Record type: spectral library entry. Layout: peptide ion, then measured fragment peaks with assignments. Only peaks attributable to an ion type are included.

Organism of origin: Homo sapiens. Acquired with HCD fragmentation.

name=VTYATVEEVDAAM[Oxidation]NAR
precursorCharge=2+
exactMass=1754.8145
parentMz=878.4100
#Ion m/z  I(rel)  annotation
136.076  635  Y immonium
173.129  99  a2
175.119  184  y1
183.113  152  b2-H2O
201.124  276  b2
235.108  97  int. YA
318.144  406  int. TYA-H2O
330.165  81  int. TVE
336.154  165  int. TYA
346.176  448  b3-H2O
417.215  109  b4-H2O
435.218  94  b4
518.262  464  b5-H2O
578.277  154  y5
585.312  501  y6-CH4SO
649.311  589  y6
700.340  509  y7-CH4SO
764.334  483  y7
799.402  460  y8-CH4SO
863.399  542  y8
928.444  452  y9-CH4SO
992.444  350  y9
1057.487  997  y10-CH4SO
1121.499  1000  y10
1156.560  437  y11-CH4SO
1220.555  171  y11
1257.603  293  y12-CH4SO
1321.611  391  y12
1328.641  117  y13-CH4SO
//
Posterior probability: 90%

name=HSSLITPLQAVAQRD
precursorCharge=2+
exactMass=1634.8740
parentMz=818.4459
#Ion m/z  I(rel)  annotation
101.072  113  Q immonium
110.072  986  H immonium
143.119  81  int. AV-CO
171.114  83  int. AV
173.129  35  int. SL-CO
197.104  86  a2
201.124  104  int. SL
207.089  174  b2-H2O
225.099  798  b2
227.178  36  int. LI
242.151  45  int. LQ
290.148  40  y2
294.120  108  b3-H2O
299.173  34  int. QAV
312.131  105  b3
397.219  42  a4
407.207  183  b4-H2O
410.242  52  int. PLQA
425.217  226  b4
489.243  87  y4
510.307  121  a5
520.289  98  b5-H2O
538.301  266  b5
588.308  47  y5
621.340  148  b6-H2O
639.348  143  b6
659.349  103  y6
787.412  40  y7
809.445  357  precursor-H2O^2
980.515  35  y9-NH3
997.544  1000  y9
1081.562  107  y10-NH3
1098.594  647  y10
1211.681  376  y11
1324.766  86  y12
1393.776  48  y13-H2O
1411.784  286  y13
1498.816  144  y14
//
Posterior probability: 99%

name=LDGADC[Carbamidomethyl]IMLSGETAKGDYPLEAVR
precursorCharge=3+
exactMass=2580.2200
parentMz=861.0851
#Ion m/z  I(rel)  annotation
101.072  128  int. GA-CO
102.056  107  E immonium
129.067  142  int. GA
133.044  90  C(cam) immonium
136.076  264  Y immonium
173.057  103  int. DG
175.120  336  y1
183.150  114  int. PL-CO
200.140  135  int. AK
201.124  405  a2
211.145  97  int. PL
217.137  148  int. IM-CO
229.119  544  b2
244.093  316  int. DGA
245.132  154  int. IM
246.129  182  int. C[Carbamidomethyl]I-CO
274.124  131  int. C[Carbamidomethyl]I
276.066  156  int. DC[Carbamidomethyl]
286.141  512  b3
329.184  130  a4
345.226  206  y3
357.179  106  b4
359.121  144  int. DGAD
389.150  178  int. DC[Carbamidomethyl]I
472.206  99  b5
574.311  122  y10^2
632.238  98  b6
660.351  116  y12^2
684.408  422  y6
753.385  243  y14^2
796.902  553  y15^2
847.468  869  y7
853.444  561  y16^2
910.459  111  y17-NH3^2
918.962  921  y17^2
975.506  389  y18^2
1019.519  1000  y9
1055.518  291  y19^2
1104.521  125  y20-NH3^2
1113.033  315  y20^2
1147.614  298  y10
1177.061  189  y22^2
1218.643  185  y11
1319.694  143  y12
1505.748  104  y14
1592.808  155  y15
//
Posterior probability: 99%

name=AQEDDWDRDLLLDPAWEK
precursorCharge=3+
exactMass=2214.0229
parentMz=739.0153
#Ion m/z  I(rel)  annotation
101.072  70  Q immonium
102.056  206  E immonium
129.103  460  y1-H2O
130.087  129  y1-NH3
147.113  245  y1
159.092  315  W immonium
183.077  284  b2-NH3
200.103  368  b2
258.145  179  y2-H2O
276.155  119  y2
284.124  58  int. DPA
329.145  55  b3
342.203  43  int. DLL
355.177  47  int. PAW
462.235  172  y3
484.221  101  int. PAWE
566.221  52  b9^2
630.326  1000  y5
745.350  139  y6
828.923  57  y13^2
858.434  172  y7
886.430  75  y14^2
943.949  100  y15^2
971.517  55  y8
1008.473  293  y16^2
1063.986  62  y17-NH3^2
1131.432  46  b9
1244.518  65  b10
//
Posterior probability: 99%

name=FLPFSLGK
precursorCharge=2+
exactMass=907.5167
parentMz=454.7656
#Ion m/z  I(rel)  annotation
120.081  373  F immonium
129.103  24  y1-H2O
147.113  18  y1
183.149  14  int. LP-CO
204.134  20  y2
211.143  11  int. LP
217.133  27  int. PF-CO
233.165  788  a2
245.129  24  int. PF
261.160  245  b2
314.149  11  int. PFS-H2O
317.219  24  y3
324.689  644  y6^2
332.160  31  int. PFS
404.250  68  y4
445.246  16  int. LPFS
551.318  59  y5
630.362  26  y6-H2O
648.371  1000  y6
761.458  16  y7
//
Posterior probability: 98%